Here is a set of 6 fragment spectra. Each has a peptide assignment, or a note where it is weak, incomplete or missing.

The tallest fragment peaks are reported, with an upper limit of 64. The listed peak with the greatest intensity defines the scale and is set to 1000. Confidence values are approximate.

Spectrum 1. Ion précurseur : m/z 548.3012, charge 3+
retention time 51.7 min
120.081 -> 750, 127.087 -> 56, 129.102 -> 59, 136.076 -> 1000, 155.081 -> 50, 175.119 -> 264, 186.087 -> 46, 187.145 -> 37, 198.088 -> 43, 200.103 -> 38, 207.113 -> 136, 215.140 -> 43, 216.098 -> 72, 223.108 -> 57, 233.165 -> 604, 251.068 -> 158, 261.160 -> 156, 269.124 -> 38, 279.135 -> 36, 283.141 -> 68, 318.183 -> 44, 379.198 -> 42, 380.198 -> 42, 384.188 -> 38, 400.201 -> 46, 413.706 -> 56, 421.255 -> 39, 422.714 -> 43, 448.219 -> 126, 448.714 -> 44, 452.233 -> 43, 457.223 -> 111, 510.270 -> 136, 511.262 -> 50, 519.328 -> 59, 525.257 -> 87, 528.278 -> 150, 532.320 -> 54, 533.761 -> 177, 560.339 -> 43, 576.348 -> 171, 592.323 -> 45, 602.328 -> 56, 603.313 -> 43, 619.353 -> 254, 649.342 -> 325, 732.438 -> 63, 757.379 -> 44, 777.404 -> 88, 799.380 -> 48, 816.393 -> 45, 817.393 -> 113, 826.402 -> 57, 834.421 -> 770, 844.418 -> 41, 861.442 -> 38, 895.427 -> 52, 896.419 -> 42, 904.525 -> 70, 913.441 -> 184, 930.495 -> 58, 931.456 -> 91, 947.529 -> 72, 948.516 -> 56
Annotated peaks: 175.119 [y1 +R], 532.320 [y4 +SVK[Carbamyl]], 619.353 [y5 +S], 732.438 [y6 +I], 947.529 [y8 +NT], 200.103 [b2 +QA], 528.278 [b5 +ITN], 602.328 [y5-NH3], 930.495 [y8-NH3], 510.270 [b5-H2O]
Sequence: QAITNPANTISSVK[Carbamyl]R
Match probability: 0.40
Precursor neutral mass: 1641.882 Da

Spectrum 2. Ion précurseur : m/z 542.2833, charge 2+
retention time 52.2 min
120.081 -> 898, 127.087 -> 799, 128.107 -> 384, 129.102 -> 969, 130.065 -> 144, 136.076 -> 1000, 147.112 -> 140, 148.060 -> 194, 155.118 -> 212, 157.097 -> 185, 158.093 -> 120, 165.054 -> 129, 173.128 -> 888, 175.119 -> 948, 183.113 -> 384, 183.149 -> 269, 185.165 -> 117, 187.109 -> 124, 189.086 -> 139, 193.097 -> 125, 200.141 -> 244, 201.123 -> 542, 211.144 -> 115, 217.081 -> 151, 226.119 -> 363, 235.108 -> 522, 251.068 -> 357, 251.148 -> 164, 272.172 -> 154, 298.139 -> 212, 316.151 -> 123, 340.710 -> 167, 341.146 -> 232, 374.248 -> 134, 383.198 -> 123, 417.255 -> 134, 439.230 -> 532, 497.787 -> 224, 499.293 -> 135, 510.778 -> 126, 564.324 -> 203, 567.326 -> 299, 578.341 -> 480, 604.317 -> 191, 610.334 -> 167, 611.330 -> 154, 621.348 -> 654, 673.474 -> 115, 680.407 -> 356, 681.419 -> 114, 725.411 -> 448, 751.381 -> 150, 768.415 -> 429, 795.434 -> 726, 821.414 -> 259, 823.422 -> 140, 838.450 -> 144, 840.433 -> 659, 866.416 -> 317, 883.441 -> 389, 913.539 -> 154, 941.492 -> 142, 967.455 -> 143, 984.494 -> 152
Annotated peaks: 175.119 [y1 +R], 417.255 [y3 +AK[Carbamyl]], 564.324 [y4 +F], 621.348 [y5 +G], 768.415 [y6 +F], 883.441 [y7 +D], 984.494 [y8 +T], 201.123 [b2 +VT], 316.151 [b3 +D], 158.093 [y1-NH3], 604.317 [y5-NH3], 751.381 [y6-NH3], 866.416 [y7-NH3], 967.455 [y8-NH3], 183.113 [b2-H2O], 298.139 [b3-H2O], 173.128 [a2], 120.081 [imm. F]
Sequence: VTDFGFAK[Carbamyl]R
Match probability: 0.90
Intensity explained: 35% | Precursor neutral mass: 1082.552 Da

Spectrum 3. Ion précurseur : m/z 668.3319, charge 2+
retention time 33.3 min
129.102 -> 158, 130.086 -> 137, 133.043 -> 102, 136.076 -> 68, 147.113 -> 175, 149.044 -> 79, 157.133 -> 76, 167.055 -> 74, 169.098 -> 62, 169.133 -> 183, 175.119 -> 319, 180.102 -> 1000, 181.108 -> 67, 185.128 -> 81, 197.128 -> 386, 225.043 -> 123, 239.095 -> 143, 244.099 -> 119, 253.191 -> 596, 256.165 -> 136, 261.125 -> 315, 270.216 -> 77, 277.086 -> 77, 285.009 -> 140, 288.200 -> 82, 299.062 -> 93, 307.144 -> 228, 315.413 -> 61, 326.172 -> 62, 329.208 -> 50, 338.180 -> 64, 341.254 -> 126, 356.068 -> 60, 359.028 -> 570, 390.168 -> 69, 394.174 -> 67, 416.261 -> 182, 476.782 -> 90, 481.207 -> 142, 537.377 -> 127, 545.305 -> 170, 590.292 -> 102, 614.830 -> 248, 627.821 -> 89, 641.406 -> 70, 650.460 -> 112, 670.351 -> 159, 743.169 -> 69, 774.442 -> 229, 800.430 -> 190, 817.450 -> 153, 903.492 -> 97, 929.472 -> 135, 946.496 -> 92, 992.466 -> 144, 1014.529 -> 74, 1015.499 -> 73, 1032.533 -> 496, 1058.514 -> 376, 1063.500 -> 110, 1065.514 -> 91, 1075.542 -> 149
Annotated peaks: 175.119 [y1 +R], 288.200 [y2 +L], 416.261 [y3 +Q], 545.305 [y4 +E], 817.450 [y6 +TK[Carbamyl]], 946.496 [y7 +E], 1075.542 [y8 +E], 261.125 [b2 +LM[Oxidation]], 390.168 [b3 +E], 800.430 [y6-NH3], 929.472 [y7-NH3], 1058.514 [y8-NH3], 197.128 [b2-CH4SO], 326.172 [b3-CH4SO]
Sequence: LM[Oxidation]EETK[Carbamyl]EQLR
Match probability: 0.90
Intensity explained: 26% | Precursor neutral mass: 1334.649 Da

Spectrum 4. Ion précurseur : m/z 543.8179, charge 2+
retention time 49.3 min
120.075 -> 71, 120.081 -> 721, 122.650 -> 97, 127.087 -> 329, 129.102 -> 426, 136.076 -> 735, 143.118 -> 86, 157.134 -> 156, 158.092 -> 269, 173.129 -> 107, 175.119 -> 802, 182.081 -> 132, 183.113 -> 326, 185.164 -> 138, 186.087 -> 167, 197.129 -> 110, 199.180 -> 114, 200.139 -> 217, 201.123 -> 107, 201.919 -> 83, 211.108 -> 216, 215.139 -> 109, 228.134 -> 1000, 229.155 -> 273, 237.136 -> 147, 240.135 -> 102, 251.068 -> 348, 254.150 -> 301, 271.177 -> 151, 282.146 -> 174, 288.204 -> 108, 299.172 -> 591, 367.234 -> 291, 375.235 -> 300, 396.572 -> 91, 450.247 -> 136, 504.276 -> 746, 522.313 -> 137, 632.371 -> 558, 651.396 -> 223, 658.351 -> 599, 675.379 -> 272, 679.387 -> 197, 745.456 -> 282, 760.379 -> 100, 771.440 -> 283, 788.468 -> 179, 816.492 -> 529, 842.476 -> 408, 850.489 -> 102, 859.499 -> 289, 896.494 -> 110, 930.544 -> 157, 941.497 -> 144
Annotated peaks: 175.119 [y1 +R], 288.204 [y2 +L], 375.235 [y3 +S], 504.276 [y4 +E], 675.379 [y5 +K[Carbamyl]], 788.468 [y6 +L], 859.499 [y7 +A], 228.134 [b2 +LN], 299.172 [b3 +A], 158.092 [y1-NH3], 658.351 [y5-NH3], 771.440 [y6-NH3], 842.476 [y7-NH3], 211.108 [b2-NH3], 282.146 [b3-NH3], 200.139 [a2], 271.177 [a3], 173.129 [internal SL-CO], 183.113 [internal SL-H2O], 186.087 [internal NA], 201.123 [internal SL]
Sequence: LNALK[Carbamyl]ESLR
Match probability: 0.90
Intensity explained: 49% | Precursor neutral mass: 1085.621 Da

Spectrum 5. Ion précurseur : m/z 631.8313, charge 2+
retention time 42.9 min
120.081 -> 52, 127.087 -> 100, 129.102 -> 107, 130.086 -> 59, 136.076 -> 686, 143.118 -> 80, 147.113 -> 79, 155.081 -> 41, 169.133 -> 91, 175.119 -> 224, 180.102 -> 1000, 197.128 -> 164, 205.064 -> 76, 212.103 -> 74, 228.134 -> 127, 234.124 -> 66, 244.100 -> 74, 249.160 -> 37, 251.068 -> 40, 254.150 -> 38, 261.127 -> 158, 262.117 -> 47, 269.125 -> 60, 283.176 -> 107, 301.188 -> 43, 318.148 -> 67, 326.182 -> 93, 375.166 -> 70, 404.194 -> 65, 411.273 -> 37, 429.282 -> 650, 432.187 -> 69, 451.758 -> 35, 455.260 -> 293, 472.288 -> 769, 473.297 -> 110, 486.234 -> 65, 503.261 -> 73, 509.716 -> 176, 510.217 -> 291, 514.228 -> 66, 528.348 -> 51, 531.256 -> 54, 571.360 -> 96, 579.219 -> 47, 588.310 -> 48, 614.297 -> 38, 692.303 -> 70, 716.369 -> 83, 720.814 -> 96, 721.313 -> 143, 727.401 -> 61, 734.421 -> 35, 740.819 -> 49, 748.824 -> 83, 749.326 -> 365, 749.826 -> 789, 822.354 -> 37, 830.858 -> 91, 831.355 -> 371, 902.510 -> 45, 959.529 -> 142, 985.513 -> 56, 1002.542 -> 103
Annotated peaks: 147.113 [y1 +K], 472.288 [y4 +PGK[Carbamyl]], 571.360 [y5 +V], 734.421 [y6 +Y], 1002.542 [y9 +GPN], 261.127 [b2 +IM[Oxidation]], 318.148 [b3 +G], 692.303 [b6 +PNY], 129.102 [y1-H2O], 130.086 [y1-NH3], 301.188 [y2-NH3], 455.260 [y4-NH3], 985.513 [y9-NH3], 197.128 [b2-CH4SO], 254.150 [b3-CH4SO], 269.125 [internal GPN], 326.182 [internal PGK[Carbamyl]], 375.166 [internal PNY], 432.187 [internal GPNY], 136.076 [imm. Y]
Sequence: IM[Oxidation]GPNYVPGK[Carbamyl]K
Match probability: 0.90
Intensity explained: 33% | Precursor neutral mass: 1261.648 Da

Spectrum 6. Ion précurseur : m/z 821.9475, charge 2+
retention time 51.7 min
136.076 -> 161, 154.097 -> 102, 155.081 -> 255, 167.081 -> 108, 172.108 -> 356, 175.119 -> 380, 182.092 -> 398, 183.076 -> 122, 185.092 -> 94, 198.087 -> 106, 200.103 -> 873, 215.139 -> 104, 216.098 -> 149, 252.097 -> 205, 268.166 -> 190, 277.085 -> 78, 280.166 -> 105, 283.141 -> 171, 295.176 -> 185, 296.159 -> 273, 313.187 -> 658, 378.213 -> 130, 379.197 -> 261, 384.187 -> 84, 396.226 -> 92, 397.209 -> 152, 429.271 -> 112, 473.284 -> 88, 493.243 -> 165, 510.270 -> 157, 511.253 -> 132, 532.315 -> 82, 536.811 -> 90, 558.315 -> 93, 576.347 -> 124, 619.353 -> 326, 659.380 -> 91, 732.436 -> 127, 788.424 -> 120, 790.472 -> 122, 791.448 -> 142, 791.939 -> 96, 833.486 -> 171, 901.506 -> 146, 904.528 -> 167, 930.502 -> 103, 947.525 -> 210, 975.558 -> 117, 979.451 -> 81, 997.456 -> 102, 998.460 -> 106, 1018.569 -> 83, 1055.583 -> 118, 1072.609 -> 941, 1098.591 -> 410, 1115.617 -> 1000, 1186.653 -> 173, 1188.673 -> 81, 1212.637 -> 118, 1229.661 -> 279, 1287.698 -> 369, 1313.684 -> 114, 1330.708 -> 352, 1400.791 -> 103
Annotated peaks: 175.119 [y1 +R], 532.315 [y4 +SVK[Carbamyl]], 619.353 [y5 +S], 732.436 [y6 +I], 833.486 [y7 +T], 947.525 [y8 +N], 1018.569 [y9 +A], 1115.617 [y10 +P], 558.315 [y10 2+], 1229.661 [y11 +N], 1330.708 [y12 +T], 200.103 [b2 +QA], 313.187 [b3 +I], 930.502 [y8-NH3], 1098.591 [y10-NH3], 1212.637 [y11-NH3], 1313.684 [y12-NH3], 182.092 [b2-H2O], 183.076 [b2-NH3], 295.176 [b3-H2O], 296.159 [b3-NH3], 396.226 [b4-H2O], 397.209 [b4-NH3], 510.270 [b5-H2O], 511.253 [b5-NH3], 172.108 [a2], 198.087 [internal TN-H2O], 215.139 [internal IT], 216.098 [internal TN], 283.141 [internal NPA], 384.187 [internal TNPA]
Sequence: QAITNPANTISSVK[Carbamyl]R
Match probability: 0.90
Intensity explained: 60% | Precursor neutral mass: 1641.880 Da

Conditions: Photoaffinity probe (7.5 µM) labelling with UV crosslinking, then click chemistry to biotin-TAMRA. Streptavidin enrichment with on-bead trypsin/Lys-C digestion, or in-gel digestion. Nano-LC on a 50 cm C18 column, DDA on Q Exactive Plus/HF. The proteins were cleaved with trypsin.